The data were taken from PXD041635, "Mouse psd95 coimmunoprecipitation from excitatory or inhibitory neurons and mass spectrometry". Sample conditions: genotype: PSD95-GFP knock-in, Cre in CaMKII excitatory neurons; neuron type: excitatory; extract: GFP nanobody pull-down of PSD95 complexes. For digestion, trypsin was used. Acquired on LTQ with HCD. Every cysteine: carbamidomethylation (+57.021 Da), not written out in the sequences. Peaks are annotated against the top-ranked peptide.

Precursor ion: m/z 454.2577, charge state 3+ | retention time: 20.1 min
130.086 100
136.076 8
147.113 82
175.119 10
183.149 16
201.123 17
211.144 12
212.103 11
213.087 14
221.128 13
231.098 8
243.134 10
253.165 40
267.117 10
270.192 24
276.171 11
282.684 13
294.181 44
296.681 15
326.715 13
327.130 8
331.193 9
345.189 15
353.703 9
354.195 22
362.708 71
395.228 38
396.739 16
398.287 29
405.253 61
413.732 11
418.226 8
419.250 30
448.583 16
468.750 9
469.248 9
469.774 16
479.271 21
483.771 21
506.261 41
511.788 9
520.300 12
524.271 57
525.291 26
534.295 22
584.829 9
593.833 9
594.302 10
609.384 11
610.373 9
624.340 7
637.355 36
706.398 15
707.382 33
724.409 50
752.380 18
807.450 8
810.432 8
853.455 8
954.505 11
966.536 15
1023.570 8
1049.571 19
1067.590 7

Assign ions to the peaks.
147.113 [y1 +K], 294.181 [y2 +F], 395.228 [y3 +T], 524.271 [y4 +E], 637.355 [y5 +I], 752.380 [y6 +D], 624.340 [y10^2], 270.192 [b2 +IR], 398.287 [b3 +K], 609.384 [b5 +PN], 724.409 [b6 +D], 362.708 [b6^2], 419.250 [b7^2 +I], 966.536 [b8 +E], 483.771 [b8^2], 1067.590 [b9 +T], 534.295 [b9^2], 130.086 [y1-NH3], 276.171 [y2-H2O], 506.261 [y4-H2O], 253.165 [b2-NH3], 296.681 [b5-NH3^2], 706.398 [b6-H2O], 707.382 [b6-NH3], 353.703 [b6-H2O^2], 354.195 [b6-NH3^2], 1049.571 [b9-H2O], 525.291 [b9-H2O^2], 448.583 [parent-NH3^3], 212.103 [internal PN], 213.087 [internal ET-H2O], 231.098 [internal ET], 243.134 [internal IE], 327.130 [internal PND]

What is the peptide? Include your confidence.
  IRKPNDIETFK 99%

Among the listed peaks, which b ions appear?
b2, b3, b5, b6, b7, b8 and b9.